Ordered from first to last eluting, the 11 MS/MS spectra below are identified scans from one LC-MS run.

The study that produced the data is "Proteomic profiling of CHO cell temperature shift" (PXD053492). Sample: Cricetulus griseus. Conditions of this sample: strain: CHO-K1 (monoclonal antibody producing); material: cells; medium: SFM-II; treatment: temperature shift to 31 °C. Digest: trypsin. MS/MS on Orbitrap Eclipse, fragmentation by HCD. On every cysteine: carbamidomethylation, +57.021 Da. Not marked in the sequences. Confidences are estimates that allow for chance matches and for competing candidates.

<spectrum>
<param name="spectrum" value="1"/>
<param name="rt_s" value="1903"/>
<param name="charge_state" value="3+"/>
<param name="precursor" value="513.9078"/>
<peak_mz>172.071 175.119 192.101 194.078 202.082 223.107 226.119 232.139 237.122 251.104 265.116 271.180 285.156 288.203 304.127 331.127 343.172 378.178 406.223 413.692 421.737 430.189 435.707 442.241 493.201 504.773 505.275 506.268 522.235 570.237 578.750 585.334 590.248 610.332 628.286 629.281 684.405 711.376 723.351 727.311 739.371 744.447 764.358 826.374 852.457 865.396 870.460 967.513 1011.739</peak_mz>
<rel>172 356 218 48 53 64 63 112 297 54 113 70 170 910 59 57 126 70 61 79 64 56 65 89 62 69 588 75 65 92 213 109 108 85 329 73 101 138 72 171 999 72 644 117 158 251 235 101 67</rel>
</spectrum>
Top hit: NGLVNSEVHNEDGR (confidence 99%)
PTMs: none; Bonds covered: 8 of 13; Taxon: Cricetulus griseus
Identified fragments:
y1	175.119
y11^2	628.286
y10^2	578.750
b2	172.071
y6	727.311
b3	285.156
y7	826.374
y2	232.139
y5	590.248
y10-17^2	570.237
y7^2	413.692
internal VNSE	430.189
Another precursor seems to contribute: RGEVPAELR [z=2] - y2 288.203, b3 343.172, b4 442.241, y5 585.334, b6 610.332, y6 684.405, b7 739.371, b8 852.457, y8 870.460

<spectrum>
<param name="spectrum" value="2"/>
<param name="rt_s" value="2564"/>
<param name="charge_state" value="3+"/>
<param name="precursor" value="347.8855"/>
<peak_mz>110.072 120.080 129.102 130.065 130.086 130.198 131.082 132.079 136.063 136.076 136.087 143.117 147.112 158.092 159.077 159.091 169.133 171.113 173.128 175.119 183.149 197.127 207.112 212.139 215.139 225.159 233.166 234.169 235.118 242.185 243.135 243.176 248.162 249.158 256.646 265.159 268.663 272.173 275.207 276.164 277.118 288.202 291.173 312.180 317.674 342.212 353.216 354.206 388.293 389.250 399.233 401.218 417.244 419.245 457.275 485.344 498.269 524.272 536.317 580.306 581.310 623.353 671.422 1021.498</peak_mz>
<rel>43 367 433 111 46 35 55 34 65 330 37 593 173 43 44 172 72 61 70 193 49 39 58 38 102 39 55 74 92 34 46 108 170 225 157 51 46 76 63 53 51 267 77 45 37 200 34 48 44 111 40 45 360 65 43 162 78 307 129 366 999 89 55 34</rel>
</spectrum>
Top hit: KLEWPLKK (confidence 90%)
PTMs: none; Bonds covered: 7 of 7; Taxon: Cricetulus griseus
Identified fragments:
y1-18	129.102
precursor-17^3	342.212
y1	147.112
imm(W)	159.091
y4	485.344
y4^2	243.176
y2	275.207
y5	671.422
b3-17	354.206
y1-17	130.086
y3	388.293
y7^2	457.275
b2-17	225.159
b3-18	353.216
b2	242.185

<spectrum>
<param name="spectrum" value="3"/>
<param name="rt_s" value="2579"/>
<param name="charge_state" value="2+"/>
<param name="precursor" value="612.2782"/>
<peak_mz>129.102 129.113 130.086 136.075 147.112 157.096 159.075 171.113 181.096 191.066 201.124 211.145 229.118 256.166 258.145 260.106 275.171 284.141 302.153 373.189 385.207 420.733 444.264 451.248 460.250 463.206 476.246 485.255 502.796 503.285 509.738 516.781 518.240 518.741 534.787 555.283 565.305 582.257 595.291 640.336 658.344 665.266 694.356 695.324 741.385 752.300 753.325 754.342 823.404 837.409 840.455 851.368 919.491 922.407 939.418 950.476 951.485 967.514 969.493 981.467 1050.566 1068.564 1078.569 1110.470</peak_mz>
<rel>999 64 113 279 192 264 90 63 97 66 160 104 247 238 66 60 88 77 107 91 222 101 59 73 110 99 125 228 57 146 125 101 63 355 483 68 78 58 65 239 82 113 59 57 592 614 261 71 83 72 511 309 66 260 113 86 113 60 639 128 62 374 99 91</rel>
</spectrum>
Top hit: LGMAVSSDQCR (confidence 99%)
PTMs: only the fixed ones; Bonds covered: 7 of 10; Taxon: Cricetulus griseus
Identified fragments:
y6	752.300
y7	851.368
y8	922.407
y5	665.266
b3	302.153
y3	463.206
b4	373.189
y10	1110.470
b3-18	284.141
imm(R)	129.113
b2	171.113
Another precursor seems to contribute: GVVEVTHDLQK [z=2] - y1 147.112, b2 157.096, b3 256.166, y2 275.171, b4 385.207, y4 503.285, y6 741.385, b8 837.409, y7 840.455, y9 1068.564

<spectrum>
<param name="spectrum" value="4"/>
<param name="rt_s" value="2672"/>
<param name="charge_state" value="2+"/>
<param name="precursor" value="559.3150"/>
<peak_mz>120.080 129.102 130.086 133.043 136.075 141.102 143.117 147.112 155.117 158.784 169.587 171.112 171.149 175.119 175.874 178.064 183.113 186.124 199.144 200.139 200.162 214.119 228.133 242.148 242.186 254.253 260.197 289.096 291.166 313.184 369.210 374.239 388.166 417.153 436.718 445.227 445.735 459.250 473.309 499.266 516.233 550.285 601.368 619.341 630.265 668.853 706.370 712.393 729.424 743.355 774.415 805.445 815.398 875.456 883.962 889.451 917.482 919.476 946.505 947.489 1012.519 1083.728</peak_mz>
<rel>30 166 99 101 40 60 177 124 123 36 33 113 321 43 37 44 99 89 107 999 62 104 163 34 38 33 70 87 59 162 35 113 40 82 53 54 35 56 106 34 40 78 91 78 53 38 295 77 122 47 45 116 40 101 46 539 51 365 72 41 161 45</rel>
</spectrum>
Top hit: VVNVSSLQGSK (confidence 99%)
PTMs: none; Bonds covered: 6 of 10
Identified fragments:
y9	919.476
a2	171.149
y7	706.370
y1-18	129.102
b3	313.184
y1	147.112
y8	805.445
b2	199.144
y1-17	130.086
y6	619.341
y3	291.166

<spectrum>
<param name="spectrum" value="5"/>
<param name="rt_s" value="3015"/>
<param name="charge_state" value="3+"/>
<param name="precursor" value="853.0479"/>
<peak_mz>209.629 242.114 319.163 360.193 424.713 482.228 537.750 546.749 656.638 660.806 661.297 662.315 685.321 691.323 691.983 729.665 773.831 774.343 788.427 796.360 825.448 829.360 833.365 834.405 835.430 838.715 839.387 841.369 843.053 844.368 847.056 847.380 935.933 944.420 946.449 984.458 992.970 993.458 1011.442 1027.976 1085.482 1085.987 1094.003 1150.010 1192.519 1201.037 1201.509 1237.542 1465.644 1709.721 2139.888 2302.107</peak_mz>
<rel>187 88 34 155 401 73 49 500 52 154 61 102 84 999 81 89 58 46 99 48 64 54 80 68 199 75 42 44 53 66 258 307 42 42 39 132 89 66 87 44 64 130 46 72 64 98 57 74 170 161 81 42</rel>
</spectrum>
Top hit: [Acetyl]-AGAEDSPGRQPELDEDETAESRR (confidence 90%)
PTMs: acetylation on the N-terminus; Bonds covered: 11 of 22; Taxon: Cricetulus griseus
Identified fragments:
y9^2	546.749
y7^2	424.713
precursor-17^3	847.380
precursor-18^3	847.056
y3^2	209.629
b14	1465.644
b16	1709.721
y6^2	360.193
y11^2	660.806
y17-17^2	984.458
y19-17^2 M+1	1085.987
y17^2	992.970
b3	242.114
b10	1011.442
b20	2139.888
b12	1237.542
y8^2	482.228
y20-17^2	1150.010
y19-17^2	1085.482
y14-17^2	829.360
y9-18^2	537.750
y21^3	796.360
y19^2	1094.003
y18-17^2	1027.976
y16-17^2	935.933

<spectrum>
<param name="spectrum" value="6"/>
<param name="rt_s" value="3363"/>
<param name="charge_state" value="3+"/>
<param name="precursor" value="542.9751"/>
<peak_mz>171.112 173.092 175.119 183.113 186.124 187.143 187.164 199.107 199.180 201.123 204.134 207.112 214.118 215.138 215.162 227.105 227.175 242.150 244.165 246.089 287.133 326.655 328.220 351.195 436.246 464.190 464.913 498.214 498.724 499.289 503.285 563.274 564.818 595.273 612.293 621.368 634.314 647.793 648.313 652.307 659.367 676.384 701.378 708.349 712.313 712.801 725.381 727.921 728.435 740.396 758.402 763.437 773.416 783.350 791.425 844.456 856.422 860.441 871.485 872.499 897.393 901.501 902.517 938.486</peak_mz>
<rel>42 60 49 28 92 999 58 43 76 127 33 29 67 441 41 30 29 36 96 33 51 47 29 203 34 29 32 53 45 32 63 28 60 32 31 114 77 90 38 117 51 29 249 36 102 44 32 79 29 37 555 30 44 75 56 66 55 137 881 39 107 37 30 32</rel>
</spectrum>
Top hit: TANVLGAVNKPLSSAGK (confidence 90%)
PTMs: none; Bonds covered: 8 of 16
Identified fragments:
y13^2	621.368
y2-18	186.124
y15^2	727.921
b2	173.092
y12^2	564.818
y7	659.367
b3	287.133
y9	901.501
y2	204.134
b5	499.289
y16^2	763.437

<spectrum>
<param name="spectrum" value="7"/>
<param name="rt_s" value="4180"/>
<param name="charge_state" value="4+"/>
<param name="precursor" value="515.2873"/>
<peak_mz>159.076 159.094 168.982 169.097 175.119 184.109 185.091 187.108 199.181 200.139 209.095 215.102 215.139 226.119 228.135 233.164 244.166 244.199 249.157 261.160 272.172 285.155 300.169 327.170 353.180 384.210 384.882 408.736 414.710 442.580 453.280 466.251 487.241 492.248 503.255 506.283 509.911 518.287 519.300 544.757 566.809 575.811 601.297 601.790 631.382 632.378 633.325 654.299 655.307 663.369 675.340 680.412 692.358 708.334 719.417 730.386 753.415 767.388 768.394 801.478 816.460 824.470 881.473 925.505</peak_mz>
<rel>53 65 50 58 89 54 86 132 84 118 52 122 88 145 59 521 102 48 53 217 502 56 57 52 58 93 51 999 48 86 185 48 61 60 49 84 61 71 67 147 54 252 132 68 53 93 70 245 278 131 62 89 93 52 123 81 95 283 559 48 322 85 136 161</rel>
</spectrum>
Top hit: NKPIINIDPQTAELNHLK (confidence 90%)
PTMs: none; Bonds covered: 7 of 17
Identified fragments:
y10^2	575.811
b4	453.280
y8	925.505
b2-17	226.119
y6	753.415
y10^3	384.210
b6	680.412
y7	824.470
y9-18^2	518.287
y11^2	633.325
y10-18^2	566.809

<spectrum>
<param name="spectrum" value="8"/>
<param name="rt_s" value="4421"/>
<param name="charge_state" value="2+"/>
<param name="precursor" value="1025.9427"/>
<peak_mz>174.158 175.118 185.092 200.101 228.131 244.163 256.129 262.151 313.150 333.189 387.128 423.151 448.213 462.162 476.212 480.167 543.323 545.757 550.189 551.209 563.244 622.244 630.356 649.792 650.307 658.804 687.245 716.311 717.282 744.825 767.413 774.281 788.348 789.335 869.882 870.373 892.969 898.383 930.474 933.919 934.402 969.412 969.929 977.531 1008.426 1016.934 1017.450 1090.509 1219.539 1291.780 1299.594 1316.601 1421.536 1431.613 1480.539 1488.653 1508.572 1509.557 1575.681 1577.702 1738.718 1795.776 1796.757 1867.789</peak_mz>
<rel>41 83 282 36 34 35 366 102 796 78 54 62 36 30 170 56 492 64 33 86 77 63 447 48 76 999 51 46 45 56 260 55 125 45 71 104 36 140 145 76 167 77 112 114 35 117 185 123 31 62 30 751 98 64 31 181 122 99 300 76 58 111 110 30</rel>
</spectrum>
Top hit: [Acetyl]-AAAGYSGDPECYHSPLASR (confidence 99%)
PTMs: acetylation on the N-terminus; Bonds covered: 17 of 18
Identified fragments:
y11^2	658.804
b4	313.150
y11	1316.601
y5	543.323
y6	630.356
b3	256.129
y14	1575.681
b2	185.092
y7	767.413
y13	1488.653
b5	476.212
y8	930.474
y16^2	898.383
y14^2	788.348
y9	1090.509
b14	1508.572
precursor-18^2	1016.934
y16	1795.776
y2	262.151
b13	1421.536
y1	175.118
y3	333.189
y18^2	969.412
b6	563.244
y15^2	869.882
y9^2	545.757
y12	1431.613
internal YSGD	423.151
y13^2	744.825
internal PECYHS	774.281
y11-18^2	649.792
y12^2	716.311
b8-18	717.282
internal AAG	200.101
a3	228.131
y10	1219.539

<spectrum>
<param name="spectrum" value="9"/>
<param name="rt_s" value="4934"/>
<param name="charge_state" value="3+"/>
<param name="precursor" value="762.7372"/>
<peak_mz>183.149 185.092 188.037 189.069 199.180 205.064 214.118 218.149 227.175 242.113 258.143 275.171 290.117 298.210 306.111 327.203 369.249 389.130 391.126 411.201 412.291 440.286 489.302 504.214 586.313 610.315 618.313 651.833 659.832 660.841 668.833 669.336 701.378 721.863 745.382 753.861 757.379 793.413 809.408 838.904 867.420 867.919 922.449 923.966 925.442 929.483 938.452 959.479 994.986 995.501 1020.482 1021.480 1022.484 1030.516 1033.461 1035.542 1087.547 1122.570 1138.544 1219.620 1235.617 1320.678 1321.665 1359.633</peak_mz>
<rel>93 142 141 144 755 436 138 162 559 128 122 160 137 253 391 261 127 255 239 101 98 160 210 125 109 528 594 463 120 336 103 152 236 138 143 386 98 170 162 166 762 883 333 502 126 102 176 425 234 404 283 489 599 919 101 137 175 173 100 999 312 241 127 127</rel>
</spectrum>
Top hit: LLAAALGYSERPDVEPDTLQK (confidence 99%)
PTMs: none; Bonds covered: 11 of 20; Taxon: Cricetulus griseus
Identified fragments:
y19^2	1030.516
y15^2 M+1	867.919
y15^2	867.420
a2	199.180
b2	227.175
y16^2	923.966
y17^2	959.479
internal LAAA	327.203
b3	298.210
y6	701.378
y18^2	994.986
y4	489.302
b15^2	793.413
y14^2	838.904
b5	440.286
y2	275.171
internal AAA	214.118
b4	369.249
y2-17	258.143
y5-18	586.313
y8	929.483
a5	412.291
y13^2	757.379

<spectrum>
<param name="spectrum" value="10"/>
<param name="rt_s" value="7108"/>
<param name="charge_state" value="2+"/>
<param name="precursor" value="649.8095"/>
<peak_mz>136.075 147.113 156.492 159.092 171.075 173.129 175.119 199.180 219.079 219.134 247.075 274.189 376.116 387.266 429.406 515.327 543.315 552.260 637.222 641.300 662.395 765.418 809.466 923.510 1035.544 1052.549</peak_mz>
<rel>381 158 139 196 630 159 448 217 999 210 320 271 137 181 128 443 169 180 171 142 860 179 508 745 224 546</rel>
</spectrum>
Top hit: DMENFFQLVR (confidence 99%)
PTMs: none; Bonds covered: 8 of 9; Taxon: Cricetulus griseus
Identified fragments:
a2	219.079
y5	662.395
y7	923.510
y8	1052.549
y6	809.466
y1	175.119
y4	515.327
b2	247.075
y2	274.189
y3	387.266
b5	637.222
precursor-17^2	641.300
b3	376.116

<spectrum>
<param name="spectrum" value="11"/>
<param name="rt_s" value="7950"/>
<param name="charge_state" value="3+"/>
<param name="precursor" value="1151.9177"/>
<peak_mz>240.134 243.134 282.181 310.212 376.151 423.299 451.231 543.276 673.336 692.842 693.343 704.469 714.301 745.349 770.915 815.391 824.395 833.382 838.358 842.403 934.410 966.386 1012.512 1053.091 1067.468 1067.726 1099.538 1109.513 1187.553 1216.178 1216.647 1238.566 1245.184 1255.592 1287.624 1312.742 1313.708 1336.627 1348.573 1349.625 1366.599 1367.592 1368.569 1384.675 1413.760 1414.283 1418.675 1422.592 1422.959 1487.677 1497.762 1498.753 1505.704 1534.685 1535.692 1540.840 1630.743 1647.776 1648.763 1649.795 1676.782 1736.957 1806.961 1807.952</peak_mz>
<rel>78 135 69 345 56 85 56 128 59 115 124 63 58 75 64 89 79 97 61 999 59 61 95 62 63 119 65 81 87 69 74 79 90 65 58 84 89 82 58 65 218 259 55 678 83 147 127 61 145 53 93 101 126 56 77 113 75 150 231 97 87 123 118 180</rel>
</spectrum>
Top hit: SGSVQTCIFEEQPALPVLLPTSSGLPPGWEEK (confidence 90%)
PTMs: only the fixed ones; Bonds covered: 11 of 31
Identified fragments:
y7	842.403
y13	1384.675
internal LPV	310.212
b12 M+1	1367.592
b12	1366.599
y17 M+1	1807.952
b15	1647.776
internal PTSSGL	543.276
y13^2 M+1	693.343
y17	1806.961
y13^2	692.842
y14 M+1	1498.753
b8	833.382
y9	1012.512
y14	1497.762
internal LPVL	423.299
y7-18	824.395
b14 M+1	1535.692
b15-17	1630.743
y6	745.349
internal PAL	282.181
y10	1099.538
y12	1287.624
b12-18	1348.573
b14	1534.685